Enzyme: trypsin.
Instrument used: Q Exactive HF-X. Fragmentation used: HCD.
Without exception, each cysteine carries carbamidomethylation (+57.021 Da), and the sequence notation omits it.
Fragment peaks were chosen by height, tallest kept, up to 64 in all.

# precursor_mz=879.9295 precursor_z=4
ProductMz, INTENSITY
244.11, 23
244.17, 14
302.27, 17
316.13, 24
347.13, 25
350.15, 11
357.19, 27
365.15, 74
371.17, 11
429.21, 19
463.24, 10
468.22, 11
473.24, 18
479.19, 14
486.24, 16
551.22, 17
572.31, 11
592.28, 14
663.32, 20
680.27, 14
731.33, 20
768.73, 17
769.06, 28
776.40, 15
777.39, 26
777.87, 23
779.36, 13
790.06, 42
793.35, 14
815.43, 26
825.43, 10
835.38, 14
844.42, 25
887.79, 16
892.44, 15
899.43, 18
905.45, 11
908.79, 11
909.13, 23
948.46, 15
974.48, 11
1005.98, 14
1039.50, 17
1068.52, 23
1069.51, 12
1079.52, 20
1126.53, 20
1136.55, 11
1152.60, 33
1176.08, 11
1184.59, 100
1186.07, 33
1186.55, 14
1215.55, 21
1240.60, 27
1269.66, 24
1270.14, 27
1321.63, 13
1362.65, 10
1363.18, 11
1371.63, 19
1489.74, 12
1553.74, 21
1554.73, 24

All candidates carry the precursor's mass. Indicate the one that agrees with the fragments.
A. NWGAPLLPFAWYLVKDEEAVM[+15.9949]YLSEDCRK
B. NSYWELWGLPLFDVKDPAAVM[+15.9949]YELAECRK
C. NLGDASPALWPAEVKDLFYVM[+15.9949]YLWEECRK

The peptide is NSYWELWGLPLFDVKDPAAVM[+15.9949]YELAECRK (B). Matching the b and y ions to the spectrum gives 2 for A, 21 for B and 2 for C.

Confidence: 0.99
Matched peaks: y3+ at 463.24, y4+ at 592.28, y5+ at 663.32, y6+ at 776.40, y7+ at 905.45, y8+ at 1068.52, y9+ at 1215.55, y12+++ at 486.24, y13+ at 1553.74, y13++ at 777.39, y16++ at 948.46, y17++ at 1005.98, y18++ at 1079.52, y20++ at 1184.59, y20+++ at 790.06, y22++ at 1269.66, y23+++ at 908.79, b3+ at 365.15, b4+ at 551.22, b5+ at 680.27, b6+ at 793.35, y20-NH3++ at 1176.08, b3-H2O+ at 347.13, b12-NH3+ at 1489.74, b23-NH3++ at 1362.65, int WG at 244.11, int WE at 316.13, int YW at 350.15, int LWG at 357.19, int WEL at 429.21, int PLFD at 473.24, int YWE at 479.19, int PLFDV at 572.31, y23+++ isotope at 909.13, y13+ isotope at 1554.73